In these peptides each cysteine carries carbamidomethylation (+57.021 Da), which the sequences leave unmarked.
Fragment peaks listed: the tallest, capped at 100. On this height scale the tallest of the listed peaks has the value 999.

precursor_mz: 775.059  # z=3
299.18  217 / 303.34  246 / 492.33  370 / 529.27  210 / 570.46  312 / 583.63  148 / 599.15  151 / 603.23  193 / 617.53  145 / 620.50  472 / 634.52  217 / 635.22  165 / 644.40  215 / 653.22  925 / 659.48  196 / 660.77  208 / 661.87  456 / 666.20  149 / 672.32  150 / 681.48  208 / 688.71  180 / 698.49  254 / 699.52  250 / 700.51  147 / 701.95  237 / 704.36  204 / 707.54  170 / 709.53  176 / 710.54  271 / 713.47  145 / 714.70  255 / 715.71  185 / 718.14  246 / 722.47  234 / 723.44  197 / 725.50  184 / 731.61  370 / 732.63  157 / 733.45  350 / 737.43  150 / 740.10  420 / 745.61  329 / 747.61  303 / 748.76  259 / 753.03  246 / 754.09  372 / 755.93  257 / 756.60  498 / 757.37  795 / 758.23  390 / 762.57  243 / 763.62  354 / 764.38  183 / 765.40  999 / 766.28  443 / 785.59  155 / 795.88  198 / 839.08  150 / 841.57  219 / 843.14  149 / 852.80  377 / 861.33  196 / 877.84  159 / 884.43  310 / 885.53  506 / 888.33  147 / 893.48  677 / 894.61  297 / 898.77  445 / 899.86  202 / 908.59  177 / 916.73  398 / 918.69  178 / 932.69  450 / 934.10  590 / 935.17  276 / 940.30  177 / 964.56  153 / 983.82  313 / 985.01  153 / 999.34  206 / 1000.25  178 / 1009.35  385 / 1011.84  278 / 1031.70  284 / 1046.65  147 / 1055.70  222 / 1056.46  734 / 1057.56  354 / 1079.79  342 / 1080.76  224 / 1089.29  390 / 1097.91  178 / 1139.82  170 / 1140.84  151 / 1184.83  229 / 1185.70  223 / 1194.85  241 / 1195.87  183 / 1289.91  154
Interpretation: IKVSQAAAELQQYCIQNACK
Match probability: 99%
Lower-ranked matches: none
Elemental formula: C98H163N29O32S2
Calculated mass: 2322.1460 Da
Explained intensity: 27%
Fragment matches:
ion	m/z
y8	1056.46
y7	893.48
y5	620.50
b9	898.77
b16 2+	916.73
b19 2+	1089.29
b18 2+	1009.35
b15 2+	852.80
y4	492.33
y8 isotope	1057.56
y6	733.45
b11 2+	570.46
y15 2+	884.43
y7 isotope	894.61
b10	1011.84
b7	698.49
b12 2+	634.52
b7-NH3	681.48
b9 isotope	899.86
b11	1139.82
b11 isotope	1140.84
y11 2+	713.47

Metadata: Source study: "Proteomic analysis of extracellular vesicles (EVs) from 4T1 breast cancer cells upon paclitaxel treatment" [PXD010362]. Sample from Mus musculus. Conditions of this sample: strain: 4T1; material: extracellular vesicles; treatment: vehicle (cremophor); time: 72 h; medium: EV-depleted medium with 5% FBS. MS instrument: LTQ Orbitrap Elite. Fragment m/z values are accurate only to about 0.5.